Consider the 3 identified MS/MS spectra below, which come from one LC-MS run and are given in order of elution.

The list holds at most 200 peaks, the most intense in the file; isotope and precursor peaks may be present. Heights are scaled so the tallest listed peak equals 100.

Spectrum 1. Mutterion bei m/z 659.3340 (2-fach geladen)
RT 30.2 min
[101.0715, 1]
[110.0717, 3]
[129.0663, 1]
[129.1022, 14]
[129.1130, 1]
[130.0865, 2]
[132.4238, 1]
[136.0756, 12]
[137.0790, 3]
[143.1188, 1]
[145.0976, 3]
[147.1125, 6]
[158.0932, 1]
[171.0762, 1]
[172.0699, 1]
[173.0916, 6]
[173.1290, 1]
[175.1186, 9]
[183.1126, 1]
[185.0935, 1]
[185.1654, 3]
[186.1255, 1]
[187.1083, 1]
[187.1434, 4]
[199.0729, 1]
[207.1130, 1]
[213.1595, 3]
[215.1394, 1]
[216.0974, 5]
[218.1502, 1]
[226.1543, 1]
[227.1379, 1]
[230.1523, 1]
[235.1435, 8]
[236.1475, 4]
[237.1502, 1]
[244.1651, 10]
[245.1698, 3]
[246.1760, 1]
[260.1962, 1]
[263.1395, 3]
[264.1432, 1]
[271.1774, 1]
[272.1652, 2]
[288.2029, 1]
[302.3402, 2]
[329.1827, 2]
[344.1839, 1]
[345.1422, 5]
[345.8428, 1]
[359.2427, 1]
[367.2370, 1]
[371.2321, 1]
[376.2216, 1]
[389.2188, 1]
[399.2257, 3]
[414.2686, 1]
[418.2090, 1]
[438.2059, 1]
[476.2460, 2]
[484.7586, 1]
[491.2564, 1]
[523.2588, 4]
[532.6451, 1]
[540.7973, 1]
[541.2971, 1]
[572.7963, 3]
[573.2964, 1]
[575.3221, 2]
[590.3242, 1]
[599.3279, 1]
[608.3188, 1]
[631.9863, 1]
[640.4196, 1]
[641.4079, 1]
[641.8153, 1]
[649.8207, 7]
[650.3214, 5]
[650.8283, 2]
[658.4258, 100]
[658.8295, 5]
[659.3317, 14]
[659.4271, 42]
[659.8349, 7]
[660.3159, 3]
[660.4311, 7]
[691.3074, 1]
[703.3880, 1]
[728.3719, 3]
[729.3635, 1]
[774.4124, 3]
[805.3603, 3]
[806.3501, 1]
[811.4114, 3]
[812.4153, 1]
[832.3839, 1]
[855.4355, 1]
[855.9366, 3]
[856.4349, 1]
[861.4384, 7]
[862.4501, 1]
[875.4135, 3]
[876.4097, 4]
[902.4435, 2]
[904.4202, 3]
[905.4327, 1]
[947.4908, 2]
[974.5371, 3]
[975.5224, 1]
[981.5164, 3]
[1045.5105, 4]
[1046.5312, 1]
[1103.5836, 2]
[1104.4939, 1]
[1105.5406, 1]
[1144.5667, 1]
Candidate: TAVGIM(ox)ESSHIR selected as M+1 [confident]
Mods: oxidation on M6
Calculated mass: 1315.6554 Da
Cleavages seen: 10 of 11
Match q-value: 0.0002
Interpreted peaks: imm. H at 110.0717, imm. R at 129.1130, a2 at 145.0976, y1-17 at 158.0932, b2 at 173.0916, y1 at 175.1186, a3 at 244.1651, a3 iso1 at 245.1698, a3 iso2 at 246.1760, y2-17 at 271.1774, b3 at 272.1652, y2 at 288.2029, b4 at 329.1827, y7^2 at 438.2059, y9-64^2 at 491.2564, y9^2 at 523.2588, y10-64^2 at 540.7973, y10-64^2 iso1 at 541.2971, y10^2 at 572.7963, y10^2 iso1 at 573.2964, y5 at 599.3279, y11^2 at 608.3188, parent-18^2 at 649.8207, parent-18^2 iso1 at 650.3214, parent-18^2 iso2 at 650.8283, y6 at 728.3719, b8 at 805.3603, y7-64 at 811.4114, y7-64 iso1 at 812.4153, y7 at 875.4135, y7 iso1 at 876.4097, y9-64 at 981.5164, y9 at 1045.5105, y10 at 1144.5667

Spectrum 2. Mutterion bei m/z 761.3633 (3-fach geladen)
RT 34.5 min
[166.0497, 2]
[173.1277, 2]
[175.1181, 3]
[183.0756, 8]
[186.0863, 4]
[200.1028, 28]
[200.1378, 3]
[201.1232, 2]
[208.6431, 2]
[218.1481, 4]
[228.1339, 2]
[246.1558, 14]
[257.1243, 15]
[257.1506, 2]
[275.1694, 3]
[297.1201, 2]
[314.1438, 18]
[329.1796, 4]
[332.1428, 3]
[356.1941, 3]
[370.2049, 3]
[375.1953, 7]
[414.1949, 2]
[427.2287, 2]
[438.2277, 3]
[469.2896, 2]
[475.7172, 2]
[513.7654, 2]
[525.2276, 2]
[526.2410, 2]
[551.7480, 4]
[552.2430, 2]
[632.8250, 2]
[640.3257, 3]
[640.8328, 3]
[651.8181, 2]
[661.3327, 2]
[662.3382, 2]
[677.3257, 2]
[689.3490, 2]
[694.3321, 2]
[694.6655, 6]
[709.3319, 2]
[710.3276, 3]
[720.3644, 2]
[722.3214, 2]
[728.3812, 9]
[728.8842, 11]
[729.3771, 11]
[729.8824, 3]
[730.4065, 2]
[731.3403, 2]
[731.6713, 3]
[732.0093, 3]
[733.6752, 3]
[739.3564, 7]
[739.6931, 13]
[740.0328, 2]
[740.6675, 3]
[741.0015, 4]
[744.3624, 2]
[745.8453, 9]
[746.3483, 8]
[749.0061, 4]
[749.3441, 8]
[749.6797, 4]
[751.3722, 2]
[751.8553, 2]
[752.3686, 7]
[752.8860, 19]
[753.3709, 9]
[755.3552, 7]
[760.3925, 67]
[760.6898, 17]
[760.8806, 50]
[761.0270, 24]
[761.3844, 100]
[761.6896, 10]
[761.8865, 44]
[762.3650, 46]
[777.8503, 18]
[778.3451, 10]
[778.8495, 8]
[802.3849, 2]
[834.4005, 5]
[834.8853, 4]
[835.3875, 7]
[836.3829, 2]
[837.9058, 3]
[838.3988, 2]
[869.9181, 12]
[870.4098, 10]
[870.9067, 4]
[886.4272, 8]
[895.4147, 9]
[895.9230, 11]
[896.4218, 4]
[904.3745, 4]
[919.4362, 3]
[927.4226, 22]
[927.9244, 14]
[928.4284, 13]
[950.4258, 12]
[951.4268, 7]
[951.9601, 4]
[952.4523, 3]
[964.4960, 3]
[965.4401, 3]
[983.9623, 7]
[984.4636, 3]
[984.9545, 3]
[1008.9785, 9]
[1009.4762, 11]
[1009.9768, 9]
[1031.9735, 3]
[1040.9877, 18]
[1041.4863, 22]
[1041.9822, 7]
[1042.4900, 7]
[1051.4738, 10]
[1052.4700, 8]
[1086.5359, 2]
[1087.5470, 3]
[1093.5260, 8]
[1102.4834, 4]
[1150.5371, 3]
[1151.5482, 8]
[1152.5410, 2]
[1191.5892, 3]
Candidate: EANLDAIHDTVHEM(ox)AKDEAR selected as M+1 [fairly confident]
Mods: oxidation on M14
Calculated mass: 2280.0441 Da
Cleavages seen: 14 of 19
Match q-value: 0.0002
Interpreted peaks: y1 at 175.1181, b2-18 at 183.0756, y2 at 246.1558, b3-18 at 297.1201, y3 at 375.1953, internal-ANLD at 414.1949, b5-18 at 525.2276, y9^2 at 551.7480, y11^2 at 651.8181, y12-64^2 at 677.3257, y6 at 689.3490, y18^3 at 694.3321, y18^3 iso1 at 694.6655, y12^2 at 709.3319, b7-17 at 710.3276, parent-64^3 at 739.6931, parent-64^3 iso1 at 740.0328, parent-17^3 at 755.3552, y13^2 at 777.8503, y13^2 iso1 at 778.3451, y13^2 iso2 at 778.8495, y14^2 at 834.4005, y15-64^2 at 837.9058, y15^2 at 869.9181, y16^2 at 927.4226, y16^2 iso1 at 927.9244, y16^2 iso2 at 928.4284, y8 at 965.4401, y17^2 at 983.9623, y17^2 iso1 at 984.4636, y18-18^2 at 1031.9735, y18^2 at 1040.9877, y18^2 iso1 at 1041.4863, y18^2 iso2 at 1041.9822, y18^2 iso3 at 1042.4900, y9 at 1102.4834

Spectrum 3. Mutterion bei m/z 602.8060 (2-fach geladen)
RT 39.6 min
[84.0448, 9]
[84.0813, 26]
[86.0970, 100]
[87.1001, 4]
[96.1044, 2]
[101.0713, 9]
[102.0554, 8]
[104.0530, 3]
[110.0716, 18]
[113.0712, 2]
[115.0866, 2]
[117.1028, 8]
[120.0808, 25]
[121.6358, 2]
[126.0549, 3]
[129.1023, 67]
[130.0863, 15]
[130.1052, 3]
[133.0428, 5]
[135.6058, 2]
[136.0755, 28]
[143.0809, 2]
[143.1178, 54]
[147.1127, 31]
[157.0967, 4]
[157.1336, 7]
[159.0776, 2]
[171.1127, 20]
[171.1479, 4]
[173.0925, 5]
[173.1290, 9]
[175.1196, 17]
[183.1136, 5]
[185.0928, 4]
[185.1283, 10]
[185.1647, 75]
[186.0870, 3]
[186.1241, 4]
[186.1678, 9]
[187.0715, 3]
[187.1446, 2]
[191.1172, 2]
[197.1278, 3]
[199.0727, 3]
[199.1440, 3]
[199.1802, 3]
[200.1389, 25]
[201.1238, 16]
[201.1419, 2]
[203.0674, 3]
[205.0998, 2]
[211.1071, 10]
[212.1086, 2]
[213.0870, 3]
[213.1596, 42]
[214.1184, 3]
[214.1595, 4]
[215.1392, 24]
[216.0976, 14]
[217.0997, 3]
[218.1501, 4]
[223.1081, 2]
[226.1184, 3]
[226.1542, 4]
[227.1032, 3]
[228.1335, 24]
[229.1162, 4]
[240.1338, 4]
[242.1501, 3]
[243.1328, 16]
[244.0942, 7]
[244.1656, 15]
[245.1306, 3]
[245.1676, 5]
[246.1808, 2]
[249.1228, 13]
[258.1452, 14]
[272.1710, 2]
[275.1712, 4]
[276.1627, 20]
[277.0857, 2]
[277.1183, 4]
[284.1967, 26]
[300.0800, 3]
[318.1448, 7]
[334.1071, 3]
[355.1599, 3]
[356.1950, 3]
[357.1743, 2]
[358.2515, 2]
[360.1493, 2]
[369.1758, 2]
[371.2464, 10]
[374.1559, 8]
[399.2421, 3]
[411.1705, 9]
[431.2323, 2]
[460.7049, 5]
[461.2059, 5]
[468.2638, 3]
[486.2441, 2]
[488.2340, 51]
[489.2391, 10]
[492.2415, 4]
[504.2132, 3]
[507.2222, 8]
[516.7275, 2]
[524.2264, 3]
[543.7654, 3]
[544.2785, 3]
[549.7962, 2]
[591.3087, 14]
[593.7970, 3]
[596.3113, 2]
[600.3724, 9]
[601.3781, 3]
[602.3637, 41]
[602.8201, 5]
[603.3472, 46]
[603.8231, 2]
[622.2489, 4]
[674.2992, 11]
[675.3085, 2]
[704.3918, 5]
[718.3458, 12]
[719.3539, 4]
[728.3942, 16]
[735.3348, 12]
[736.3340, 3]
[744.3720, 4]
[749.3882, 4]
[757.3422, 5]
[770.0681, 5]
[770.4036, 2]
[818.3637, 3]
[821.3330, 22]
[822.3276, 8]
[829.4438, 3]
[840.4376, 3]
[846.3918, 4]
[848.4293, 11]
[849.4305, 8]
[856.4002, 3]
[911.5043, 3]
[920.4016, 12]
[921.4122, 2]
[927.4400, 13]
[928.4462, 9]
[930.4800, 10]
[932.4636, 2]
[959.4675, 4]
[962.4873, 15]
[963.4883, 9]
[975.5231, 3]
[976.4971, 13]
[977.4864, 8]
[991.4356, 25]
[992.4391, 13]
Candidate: VIAVM(ox)ADPDEK selected as M+1 [confident]
Mods: oxidation on M5
Calculated mass: 1202.5853 Da
Cleavages seen: 6 of 10
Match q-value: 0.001
Interpreted peaks: imm. E-18 at 84.0448, imm. K-17 at 84.0813, imm. L/I at 86.0970, imm. L/I iso1 at 87.1001, imm. E at 102.0554, imm. M at 104.0530, y1-18 at 129.1023, y1-17 at 130.0863, y1-18 iso1 at 130.1052, y1 at 147.1127, a2 at 185.1647, a2 iso1 at 186.1678, b2 at 213.1596, y2-18 at 258.1452, b3 at 284.1967, internal-M(ox)AD at 334.1071, y3-17 at 374.1559, y7^2 at 411.1705, internal-IAVM(ox) at 431.2323, y8^2 at 460.7049, y8^2 iso1 at 461.2059, y4 at 488.2340, y4 iso1 at 489.2391, y10-18^2 at 543.7654, y6 at 674.2992, y6 iso1 at 675.3085, y7 at 821.3330, y8-64 at 856.4002, y8 at 920.4016, y8 iso1 at 921.4122, y9-64 at 927.4400, y9-64 iso1 at 928.4462, y9 at 991.4356, y9 iso1 at 992.4391

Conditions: Digestion enzyme: trypsin.